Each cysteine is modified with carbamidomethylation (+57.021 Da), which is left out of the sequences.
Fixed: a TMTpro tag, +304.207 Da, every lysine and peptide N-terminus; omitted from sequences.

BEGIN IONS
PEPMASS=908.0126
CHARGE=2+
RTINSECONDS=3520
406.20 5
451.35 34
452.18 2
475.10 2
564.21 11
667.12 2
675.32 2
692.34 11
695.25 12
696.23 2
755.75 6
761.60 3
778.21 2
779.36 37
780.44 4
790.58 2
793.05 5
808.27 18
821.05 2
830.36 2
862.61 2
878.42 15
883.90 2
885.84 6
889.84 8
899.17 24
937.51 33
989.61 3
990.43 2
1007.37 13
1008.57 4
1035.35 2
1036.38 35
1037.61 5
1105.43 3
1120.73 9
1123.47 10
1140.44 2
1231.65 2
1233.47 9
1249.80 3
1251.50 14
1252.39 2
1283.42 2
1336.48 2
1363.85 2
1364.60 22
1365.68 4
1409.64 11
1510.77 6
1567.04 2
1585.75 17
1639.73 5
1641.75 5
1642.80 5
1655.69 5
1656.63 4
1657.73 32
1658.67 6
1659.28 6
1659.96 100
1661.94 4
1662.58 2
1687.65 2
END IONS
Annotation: 406.20 b(1) | 451.35 y(1) | 452.18 y(1) isotope | 564.21 y(2) | 667.12 a(3) | 675.32 y(3)-NH3 | 692.34 y(3) | 695.25 b(3) | 696.23 b(3) isotope | 779.36 y(4) | 808.27 b(4) | 878.42 y(5) | 899.17 p-H2O(2+) | 937.51 b(5) | 989.61 y(6)-H2O | 1007.37 y(6) | 1036.38 b(6) | 1105.43 b(7)-H2O | 1120.73 y(7) | 1123.47 b(7) | 1231.65 y(8)-H2O | 1233.47 b(8)-H2O | 1251.50 b(8) | 1252.39 b(8) isotope | 1364.60 b(9) | 1365.68 b(9) isotope | 1409.64 y(9)
Peptide: TCEIEVSQLK
Confidence: confident
PTMs: only the fixed ones
Chemical formula: C66[13C]14H137N15[15N]4O25S
Theoretical neutral mass: 1814.0105 Da
Error: +0.1 ppm
Intensity explained: 56%
Bond coverage: 8 of 9
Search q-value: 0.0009
Protein: Titin (TTN, Q8WZ42)
Organism: Homo sapiens
Precursor neutral mass: 1814.011 Da

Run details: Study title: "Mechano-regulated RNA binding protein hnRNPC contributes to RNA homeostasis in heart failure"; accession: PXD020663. The specimen is from Homo sapiens. The protease here was trypsin. Recorded with CID fragmentation (instrument: Orbitrap Fusion Lumos). MS2 resolution: low (0.5 m/z tolerance).